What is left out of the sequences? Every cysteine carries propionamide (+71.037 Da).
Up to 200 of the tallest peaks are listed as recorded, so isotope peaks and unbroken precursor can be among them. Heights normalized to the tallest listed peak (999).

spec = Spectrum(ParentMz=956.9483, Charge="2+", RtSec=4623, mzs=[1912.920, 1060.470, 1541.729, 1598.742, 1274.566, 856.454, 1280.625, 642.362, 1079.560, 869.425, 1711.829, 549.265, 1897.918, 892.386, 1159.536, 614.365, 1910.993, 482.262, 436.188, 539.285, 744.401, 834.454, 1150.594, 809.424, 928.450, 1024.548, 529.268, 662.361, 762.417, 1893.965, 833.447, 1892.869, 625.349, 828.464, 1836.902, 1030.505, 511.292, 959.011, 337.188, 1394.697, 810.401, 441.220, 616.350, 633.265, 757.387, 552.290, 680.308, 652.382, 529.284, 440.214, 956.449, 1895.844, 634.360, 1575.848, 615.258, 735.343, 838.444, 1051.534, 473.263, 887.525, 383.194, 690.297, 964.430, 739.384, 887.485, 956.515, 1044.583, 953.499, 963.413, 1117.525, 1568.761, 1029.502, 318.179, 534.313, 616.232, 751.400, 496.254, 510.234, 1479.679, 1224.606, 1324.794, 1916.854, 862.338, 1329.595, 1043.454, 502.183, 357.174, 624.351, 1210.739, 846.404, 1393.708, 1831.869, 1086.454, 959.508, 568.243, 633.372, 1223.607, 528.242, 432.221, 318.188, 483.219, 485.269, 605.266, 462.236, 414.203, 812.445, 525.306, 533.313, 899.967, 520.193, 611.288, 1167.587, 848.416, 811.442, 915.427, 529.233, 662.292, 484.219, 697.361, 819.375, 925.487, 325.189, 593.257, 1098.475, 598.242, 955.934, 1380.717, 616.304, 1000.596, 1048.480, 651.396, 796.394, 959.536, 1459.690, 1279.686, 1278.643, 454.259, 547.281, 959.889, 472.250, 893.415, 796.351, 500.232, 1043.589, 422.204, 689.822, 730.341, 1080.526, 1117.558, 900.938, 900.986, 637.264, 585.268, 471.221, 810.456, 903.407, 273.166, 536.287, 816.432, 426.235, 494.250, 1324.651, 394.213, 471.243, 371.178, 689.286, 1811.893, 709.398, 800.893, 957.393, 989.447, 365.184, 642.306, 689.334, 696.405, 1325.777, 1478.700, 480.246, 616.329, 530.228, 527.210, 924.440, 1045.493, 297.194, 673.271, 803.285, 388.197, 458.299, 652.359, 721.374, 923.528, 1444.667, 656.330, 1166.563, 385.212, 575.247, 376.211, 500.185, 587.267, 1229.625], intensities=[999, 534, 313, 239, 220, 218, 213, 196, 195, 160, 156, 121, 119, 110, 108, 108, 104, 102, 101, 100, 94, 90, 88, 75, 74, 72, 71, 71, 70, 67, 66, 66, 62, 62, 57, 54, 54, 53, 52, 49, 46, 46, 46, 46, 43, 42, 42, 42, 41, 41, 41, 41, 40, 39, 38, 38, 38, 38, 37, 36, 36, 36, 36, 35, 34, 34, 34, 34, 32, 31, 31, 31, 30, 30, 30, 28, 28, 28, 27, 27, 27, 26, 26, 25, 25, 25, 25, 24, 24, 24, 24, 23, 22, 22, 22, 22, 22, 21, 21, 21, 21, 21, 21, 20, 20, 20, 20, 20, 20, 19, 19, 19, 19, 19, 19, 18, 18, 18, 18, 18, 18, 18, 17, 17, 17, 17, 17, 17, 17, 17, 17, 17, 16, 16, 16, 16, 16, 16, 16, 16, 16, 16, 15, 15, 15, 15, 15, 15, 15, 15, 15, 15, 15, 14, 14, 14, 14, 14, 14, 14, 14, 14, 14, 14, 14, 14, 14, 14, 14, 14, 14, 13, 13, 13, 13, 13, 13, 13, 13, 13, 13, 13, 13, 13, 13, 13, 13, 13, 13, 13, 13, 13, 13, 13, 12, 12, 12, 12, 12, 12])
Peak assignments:
mz,ion
436.188,y3
549.265,y4
662.361,y5
809.424,y6
1051.534,y8
1166.563,y9
1223.607,y10
1280.625,y11
1393.708,y12
697.361,y12++
1711.829,y15
520.193,b5
633.265,b6
690.297,b7
862.338,b9
819.375,y14-NH3++
502.183,b5-H2O
615.258,b6-H2O
616.232,b6-NH3
673.271,b7-NH3
1086.454,b11-H2O
1459.690,b14-H2O
662.292,a7
1224.606,y10 isotope
Ranked matches:
  NSGSCLGGDEIFLLCDK | 90%
Modified residues: only the fixed ones
Mass error: +6.0 ppm
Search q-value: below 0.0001
Protein: Transcription factor p65 (RELA, Q04206)
Species: Homo sapiens

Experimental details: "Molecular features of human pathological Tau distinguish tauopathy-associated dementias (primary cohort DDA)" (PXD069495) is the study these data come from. The sample analysed here came from Homo sapiens. Conditions of this sample: material: cerebral cortex; clinical group: Alzheimer disease; extract: sarkosyl-insoluble fraction. Enzymatic digestion was performed using trypsin. Source instrument: timsTOF Pro.